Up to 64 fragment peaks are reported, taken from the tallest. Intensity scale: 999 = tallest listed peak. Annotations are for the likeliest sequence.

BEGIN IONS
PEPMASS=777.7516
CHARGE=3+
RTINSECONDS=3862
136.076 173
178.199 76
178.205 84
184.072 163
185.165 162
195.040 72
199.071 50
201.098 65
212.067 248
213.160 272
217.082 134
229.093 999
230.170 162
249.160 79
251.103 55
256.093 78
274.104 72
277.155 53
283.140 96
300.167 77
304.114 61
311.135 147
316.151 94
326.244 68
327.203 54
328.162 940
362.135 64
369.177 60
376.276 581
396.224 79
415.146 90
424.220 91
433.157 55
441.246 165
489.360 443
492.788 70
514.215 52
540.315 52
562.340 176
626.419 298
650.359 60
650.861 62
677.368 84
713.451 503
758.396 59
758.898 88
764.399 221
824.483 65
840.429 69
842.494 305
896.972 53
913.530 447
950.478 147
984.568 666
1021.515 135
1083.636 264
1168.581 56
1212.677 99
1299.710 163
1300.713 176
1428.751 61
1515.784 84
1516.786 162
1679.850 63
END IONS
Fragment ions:
- 136.076: imm(Y)
- 185.165: internal VL-CO
- 199.071: internal SE-H2O
- 201.098: a2
- 212.067: b2-NH3
- 213.160: internal VL
- 217.082: internal SE
- 229.093: b2
- 230.170: cleaved tag
- 249.160: internal LY-CO
- 251.103: internal YS
- 277.155: internal LY
- 300.167: a3
- 304.114: internal SES
- 311.135: b3-NH3
- 316.151: internal SEV
- 326.244: internal LVL
- 327.203: internal NVL
- 328.162: b3
- 376.276: y1
- 424.220: b4-NH3
- 433.157: internal SESE
- 441.246: b4
- 489.360: y2
- 492.788: y7^2+
- 540.315: b5
- 626.419: y3
- 650.359: y10^2+
- 650.861: y10^2+ iso1
- 713.451: y4
- 758.396: y12^2+
- 758.898: y12^2+ iso1
- 824.483: y5-H2O
- 842.494: y5
- 913.530: y6
- 984.568: y7
- 1083.636: y8
- 1212.677: y9
- 1299.710: y10
- 1300.713: y10 iso1
- 1428.751: y11
- 1515.784: y12
Leading candidate: NNVLVLYSESEVAAESHLK(tmt)
Conf.: 99%
Modified residues: a TMT 6/10/11-plex tag on K19
Molecular formula: C100[13C]4H168N25[15N]O34
Theoretical neutral mass: 2330.2321 Da
Precursor mass error: +0.4 ppm
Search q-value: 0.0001
Protein match: Protein disulfide-isomerase A5 (Pdia5, Q921X9)
Protein's organism: Mus musculus
Neutral mass: 2330.233 Da
Stretches of unproven order: L6-Y7

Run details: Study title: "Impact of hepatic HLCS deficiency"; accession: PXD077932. Sample species: Mus musculus. Experimental condition: run type: fraction series; material: liver; genotype: Hlcs floxed; time: 24 h fasted; tmt mix: eGFP-injected control and iCre-injected Hlcs liver knockout; fraction: 18. Digestion: trypsin. Tandem mass spectra were obtained on Orbitrap Fusion Lumos by means of HCD fragmentation.